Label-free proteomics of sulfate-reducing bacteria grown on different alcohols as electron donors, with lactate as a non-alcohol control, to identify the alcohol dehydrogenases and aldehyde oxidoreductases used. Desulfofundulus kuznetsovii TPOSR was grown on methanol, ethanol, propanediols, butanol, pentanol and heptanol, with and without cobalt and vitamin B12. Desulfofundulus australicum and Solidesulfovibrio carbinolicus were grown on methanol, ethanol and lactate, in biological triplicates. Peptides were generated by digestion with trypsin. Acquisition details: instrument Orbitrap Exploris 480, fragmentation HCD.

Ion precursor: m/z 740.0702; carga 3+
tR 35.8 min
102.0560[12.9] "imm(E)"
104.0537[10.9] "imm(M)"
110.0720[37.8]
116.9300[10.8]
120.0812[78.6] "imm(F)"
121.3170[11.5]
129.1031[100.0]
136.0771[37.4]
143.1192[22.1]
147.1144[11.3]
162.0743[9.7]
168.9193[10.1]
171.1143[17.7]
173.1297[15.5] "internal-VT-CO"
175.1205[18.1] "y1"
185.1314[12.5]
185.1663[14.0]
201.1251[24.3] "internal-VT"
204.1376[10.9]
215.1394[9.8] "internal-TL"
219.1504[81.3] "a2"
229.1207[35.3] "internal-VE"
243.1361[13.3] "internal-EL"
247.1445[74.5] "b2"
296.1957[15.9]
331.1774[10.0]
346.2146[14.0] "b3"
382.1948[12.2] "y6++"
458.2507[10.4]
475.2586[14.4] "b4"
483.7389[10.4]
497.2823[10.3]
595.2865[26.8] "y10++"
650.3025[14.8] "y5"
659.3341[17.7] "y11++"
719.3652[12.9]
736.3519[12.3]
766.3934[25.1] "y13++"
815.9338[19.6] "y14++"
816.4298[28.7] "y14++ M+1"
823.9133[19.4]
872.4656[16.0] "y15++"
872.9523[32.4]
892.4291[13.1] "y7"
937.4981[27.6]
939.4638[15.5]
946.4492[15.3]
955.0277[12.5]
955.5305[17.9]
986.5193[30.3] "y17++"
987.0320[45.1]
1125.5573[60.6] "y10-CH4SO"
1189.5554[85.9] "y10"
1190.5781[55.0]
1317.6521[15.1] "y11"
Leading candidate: FVVELVTLKPAEELM(+15.99)AEQR [0.99]
Calculated monoisotopic mass: 2217.1715 Da
Precursor mass error: +7.8 ppm
Intensity explained: 55%
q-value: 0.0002
Source protein: Thioredoxin reductase (C3Y92_14245, A0A4P6HQA0)
Residues: 226-244
Neutral mass: 2217.189 Da
Residues the ladder does not order: F1-V2, T7-L8, P10-E12, M15-Q18